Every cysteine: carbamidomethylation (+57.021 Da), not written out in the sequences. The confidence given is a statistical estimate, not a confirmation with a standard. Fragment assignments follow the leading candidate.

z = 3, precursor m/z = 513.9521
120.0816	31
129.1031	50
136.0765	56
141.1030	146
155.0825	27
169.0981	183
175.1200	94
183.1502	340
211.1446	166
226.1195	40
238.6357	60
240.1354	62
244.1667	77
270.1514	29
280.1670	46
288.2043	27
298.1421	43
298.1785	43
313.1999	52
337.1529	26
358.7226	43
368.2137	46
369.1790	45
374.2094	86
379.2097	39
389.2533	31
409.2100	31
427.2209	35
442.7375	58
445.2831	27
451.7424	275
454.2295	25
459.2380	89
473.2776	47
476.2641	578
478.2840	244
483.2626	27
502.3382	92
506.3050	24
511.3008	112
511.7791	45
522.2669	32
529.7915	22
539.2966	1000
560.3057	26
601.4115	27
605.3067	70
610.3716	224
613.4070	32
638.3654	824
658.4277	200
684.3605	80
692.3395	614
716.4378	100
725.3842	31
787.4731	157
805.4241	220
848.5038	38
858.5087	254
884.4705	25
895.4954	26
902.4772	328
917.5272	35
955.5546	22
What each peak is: 539.2966 -> b5+ | 638.3654 -> b6+ | 692.3395 -> y6+ | 476.2641 -> y4+ | 183.1502 -> int PL-CO | 902.4772 -> y8+ | 451.7424 -> y8++ | 610.3716 -> a6+ | 805.4241 -> y7+ | 211.1446 -> int PL | 511.3008 -> a5+ | 175.1200 -> y1+ | 459.2380 -> y4-NH3+ | 605.3067 -> y5+ | 238.6357 -> y4++ | 442.7375 -> y8-H2O++ | 313.1999 -> b3+ | 368.2137 -> b7++ | 280.1670 -> int PLS-H2O | 298.1785 -> int PLS | 379.2097 -> y3+ | 848.5038 -> b8+ | 427.2209 -> int PLSE | 917.5272 -> b9-H2O+ | 522.2669 -> b5-NH3+ | 120.0816 -> immonium F | 270.1514 -> b5++ | 155.0825 -> int GP | 884.4705 -> y8-H2O+
Top hit: RVGPQ[Deamidated]VPLSEPGFR [high]
Calculated mass: 1538.8205 Da | Mass error: +9.0 ppm | Intensity explained: 69% | Backbone bonds with an ion: 9 of 13 | Protein: Epidermal growth factor receptor kinase substrate 8-like protein 2 (EPS8L2, Q9H6S3) | Position in protein: 223-236 | Protein's organism: Homo sapiens | Measured neutral mass: 1538.834 Da | Order taken from the database: R1-G3, P4-Q5, G12-F13

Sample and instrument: The material is from Homo sapiens. Fragmentation was done with HCD.